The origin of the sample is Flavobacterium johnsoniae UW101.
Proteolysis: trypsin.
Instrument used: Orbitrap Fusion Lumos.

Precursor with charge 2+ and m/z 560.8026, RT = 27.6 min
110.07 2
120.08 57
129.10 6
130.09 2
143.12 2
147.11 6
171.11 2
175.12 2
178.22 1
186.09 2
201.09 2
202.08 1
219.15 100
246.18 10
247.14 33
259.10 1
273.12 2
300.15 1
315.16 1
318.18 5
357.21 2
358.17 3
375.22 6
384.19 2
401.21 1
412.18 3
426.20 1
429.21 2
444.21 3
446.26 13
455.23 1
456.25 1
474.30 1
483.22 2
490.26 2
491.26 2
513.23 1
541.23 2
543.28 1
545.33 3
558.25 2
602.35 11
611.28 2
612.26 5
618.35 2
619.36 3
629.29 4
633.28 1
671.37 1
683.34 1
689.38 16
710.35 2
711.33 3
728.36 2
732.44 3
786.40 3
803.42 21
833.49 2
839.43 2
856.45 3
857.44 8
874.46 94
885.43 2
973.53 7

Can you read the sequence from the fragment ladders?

Precursor m/z 560.8026, charge 2+, neutral mass 1119.591 Da.

The y series goes from the C-terminus, and its starting value is water plus a proton (19.018):
y1 147.11: +128.09 = K
y2 246.18: +99.07 = V
y3 375.22: +129.04 = E
y4 446.26: +71.04 = A
y5 545.33: +99.07 = V
y6 602.35: +57.02 = G
y7 689.38: +87.03 = S
y8 803.42: +114.04 = N
y9 874.46: +71.04 = A
y10 973.53: +99.07 = V
Difference between MH+ and the last y ion: 147.07 = F

With a proton (1.007) as the starting point, the b ladder from the N-terminus reads:
b2 247.14: +246.13 = a gap, perhaps F + V
b3 318.18: +71.04 = A

Peptide: FVANSGVAEVK | calculated mass: 1119.592 Da.

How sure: firm, 99%
Assignments: 219.15 = a2, 874.46 = y9, 120.08 = imm(F), 247.14 = b2, 803.42 = y8, 689.38 = y7, 446.26 = y4, 602.35 = y6, 246.18 = y2, 857.44 = y9-NH3, 973.53 = y10, 375.22 = y3, 129.10 = y1-H2O, 147.11 = y1, 318.18 = b3, 545.33 = y5, 856.45 = y9-H2O, 358.17 = internal-NSGV, 786.40 = y8-NH3, 130.09 = y1-NH3, 143.12 = internal-VA-CO, 171.11 = internal-VA, 186.09 = internal-AN, 357.21 = y3-H2O, 201.09 = internal-AE, 273.12 = internal-ANS, 202.08 = internal-NS, 300.15 = internal-VAE, 671.37 = y7-H2O, 315.16 = internal-SGVA, 259.10 = internal-NSG